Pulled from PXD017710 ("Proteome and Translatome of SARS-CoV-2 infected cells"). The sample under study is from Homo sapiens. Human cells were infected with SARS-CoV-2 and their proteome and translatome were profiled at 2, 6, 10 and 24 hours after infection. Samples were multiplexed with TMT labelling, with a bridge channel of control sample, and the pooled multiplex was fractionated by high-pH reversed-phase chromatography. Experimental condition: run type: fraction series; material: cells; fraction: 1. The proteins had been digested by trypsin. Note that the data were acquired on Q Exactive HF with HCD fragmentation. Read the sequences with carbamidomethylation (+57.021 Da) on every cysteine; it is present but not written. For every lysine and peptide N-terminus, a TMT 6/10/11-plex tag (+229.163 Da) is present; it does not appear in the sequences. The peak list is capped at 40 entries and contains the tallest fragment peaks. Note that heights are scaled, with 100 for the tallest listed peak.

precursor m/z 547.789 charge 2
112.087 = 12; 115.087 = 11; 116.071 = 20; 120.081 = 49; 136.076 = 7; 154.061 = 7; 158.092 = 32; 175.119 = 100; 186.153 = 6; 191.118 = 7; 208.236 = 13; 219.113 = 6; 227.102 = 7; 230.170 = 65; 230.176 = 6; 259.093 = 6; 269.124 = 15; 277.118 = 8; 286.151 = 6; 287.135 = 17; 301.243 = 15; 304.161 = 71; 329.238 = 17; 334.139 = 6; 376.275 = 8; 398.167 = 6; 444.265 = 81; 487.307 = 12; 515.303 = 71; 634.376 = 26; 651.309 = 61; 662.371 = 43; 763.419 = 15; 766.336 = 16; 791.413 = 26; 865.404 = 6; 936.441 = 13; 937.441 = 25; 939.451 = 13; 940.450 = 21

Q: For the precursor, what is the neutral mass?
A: The expression (m/z − 1.00728) × 2 evaluates to 1093.563 Da.

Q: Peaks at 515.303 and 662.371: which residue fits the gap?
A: The gap amounts to 147.068; the matching residue is phenylalanine (F) at residue mass 147.068.

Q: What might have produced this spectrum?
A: VDAFEER (very strong)

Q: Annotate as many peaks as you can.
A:
175.119	y1
444.265	b2
515.303	b3
304.161	y2
230.170	cleaved tag
651.309	y5
120.081	immonium F
662.371	b4
158.092	y1-17
634.376	a4
791.413	b5
287.135	y2-17
329.238	b1
766.336	y6
301.243	a1
763.419	a5
487.307	a3
112.087	immonium R-17
277.118	FE internal
191.118	AF-28 internal
286.151	y2-18
219.113	AF internal
334.139	DAF internal
259.093	EE internal

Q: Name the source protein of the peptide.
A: Thiopurine S-methyltransferase (TPMT, P51580), residues 220 to 226.